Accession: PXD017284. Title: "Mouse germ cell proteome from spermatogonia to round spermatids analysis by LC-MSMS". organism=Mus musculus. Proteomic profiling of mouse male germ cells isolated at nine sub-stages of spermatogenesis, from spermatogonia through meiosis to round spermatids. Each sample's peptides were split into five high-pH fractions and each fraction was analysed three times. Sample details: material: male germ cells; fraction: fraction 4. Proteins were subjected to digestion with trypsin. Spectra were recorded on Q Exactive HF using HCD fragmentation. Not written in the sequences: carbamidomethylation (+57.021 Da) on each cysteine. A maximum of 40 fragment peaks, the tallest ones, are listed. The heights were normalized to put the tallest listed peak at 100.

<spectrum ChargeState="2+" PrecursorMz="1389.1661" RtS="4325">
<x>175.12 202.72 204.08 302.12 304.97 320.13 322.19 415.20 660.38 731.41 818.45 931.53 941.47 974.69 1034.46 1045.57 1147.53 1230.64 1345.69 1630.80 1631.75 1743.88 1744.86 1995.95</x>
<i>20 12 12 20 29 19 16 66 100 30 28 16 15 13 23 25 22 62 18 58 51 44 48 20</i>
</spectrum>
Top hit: TMSIVSYN[+0.9840]HLGNNDGQNLSAPLQFR
Match confidence: 90%
Mods: deamidation on N8; Matched intensity: 77%; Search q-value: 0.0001; From protein: Inositol-3-phosphate synthase 1 (Isyna1, Q9JHU9); Taxon: Mus musculus; Precursor neutral mass: 2776.318 Da; Order not shown by the fragments: T1-S3, I4-Y7, N8-H9, G11-N13, G15-Q16, P21-Q23
Assigned peaks: y1 at 175.12; y2 at 322.19; y5 at 660.38; y6 at 731.41; y7 at 818.45; y8 at 931.53; y9 at 1045.57; y11 at 1230.64; y12 at 1345.69; y15 at 1630.80; y16 at 1743.88; y18 at 1995.95; b3 at 320.13; b9 at 1034.46; b10 at 1147.53; b3-H2O at 302.12; b4-H2O at 415.20